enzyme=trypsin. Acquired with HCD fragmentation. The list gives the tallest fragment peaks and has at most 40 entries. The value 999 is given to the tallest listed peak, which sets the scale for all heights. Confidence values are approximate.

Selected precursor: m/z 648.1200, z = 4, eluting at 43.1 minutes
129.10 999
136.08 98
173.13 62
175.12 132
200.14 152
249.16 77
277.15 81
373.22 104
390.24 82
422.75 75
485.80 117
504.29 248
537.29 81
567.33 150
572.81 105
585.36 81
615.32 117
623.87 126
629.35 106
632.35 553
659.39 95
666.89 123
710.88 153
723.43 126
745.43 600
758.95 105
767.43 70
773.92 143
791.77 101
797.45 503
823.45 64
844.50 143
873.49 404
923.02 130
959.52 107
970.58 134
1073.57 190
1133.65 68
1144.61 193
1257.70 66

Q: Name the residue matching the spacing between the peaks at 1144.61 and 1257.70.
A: Measured gap 113.09 versus residue mass 113.08: a match to leucine or isoleucine (L/I).

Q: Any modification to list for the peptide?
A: None.

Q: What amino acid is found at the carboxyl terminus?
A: Arginine (R)

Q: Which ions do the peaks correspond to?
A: 136.08 = imm. Y, 175.12 = y1+, 200.14 = b2+, 249.16 = internal LY-CO, 277.15 = internal LY, 373.22 = y6++, 390.24 = y3+, 422.75 = y7++, 504.29 = y4+, 537.29 = y9++, 572.81 = y10++, 585.36 = b10++, 615.32 = y5-NH3+, 629.35 = y11++, 632.35 = y5+, 666.89 = b11++, 710.88 = y12++, 723.43 = b12++, 745.43 = y6+, 758.95 = b13++, 767.43 = y13++, 797.45 = y20+++, 844.50 = y7+, 873.49 = b15++, 923.02 = b16++, 959.52 = y8+, 1073.57 = y9+, 1144.61 = y10+, 1257.70 = y11+

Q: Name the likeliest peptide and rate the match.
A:
1. AKPNRKLTFLYLANDVIQNSKR (very high, 98%)

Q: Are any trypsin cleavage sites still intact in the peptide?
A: 3 missed: after R5, K6 and K21.

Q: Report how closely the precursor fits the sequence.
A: By calculation the m/z is 648.1210, which means an error of -1.6 ppm.